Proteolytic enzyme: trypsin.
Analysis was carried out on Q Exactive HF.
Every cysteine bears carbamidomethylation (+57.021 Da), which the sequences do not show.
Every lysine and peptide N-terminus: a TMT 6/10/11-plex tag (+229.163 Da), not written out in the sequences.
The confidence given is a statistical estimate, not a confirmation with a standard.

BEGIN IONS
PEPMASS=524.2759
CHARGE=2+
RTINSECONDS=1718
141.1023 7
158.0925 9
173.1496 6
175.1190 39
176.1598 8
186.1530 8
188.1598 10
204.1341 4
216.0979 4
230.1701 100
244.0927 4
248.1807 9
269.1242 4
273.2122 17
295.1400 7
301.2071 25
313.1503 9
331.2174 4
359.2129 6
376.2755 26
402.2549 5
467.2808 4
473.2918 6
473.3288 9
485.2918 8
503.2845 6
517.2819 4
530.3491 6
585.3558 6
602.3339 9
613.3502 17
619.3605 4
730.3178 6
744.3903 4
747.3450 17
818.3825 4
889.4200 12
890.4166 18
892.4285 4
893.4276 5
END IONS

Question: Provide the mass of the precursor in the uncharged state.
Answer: Computed: 1046.537 Da. Method: (m/z − 1.00728) × 2.

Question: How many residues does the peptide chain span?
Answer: 7 residues.

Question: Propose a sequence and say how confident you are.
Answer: APSQMER
Estimated confidence: near certain, 98%

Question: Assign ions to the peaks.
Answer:
230.1701,whole tag
175.1190,y(1)
301.2071,b(1)
273.2122,a(1)
613.3502,b(4)
747.3450,y(6)
313.1503,int(PSQ)
158.0925,y(1)-NH3
485.2918,b(3)
295.1400,int(PSQ-H2O)
585.3558,a(4)
730.3178,y(6)-NH3
467.2808,b(3)-H2O
744.3903,b(5)

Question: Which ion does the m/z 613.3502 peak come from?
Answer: mz=613.3502; ion=b(4); description=the first 4 residues (APSQ), charge 1+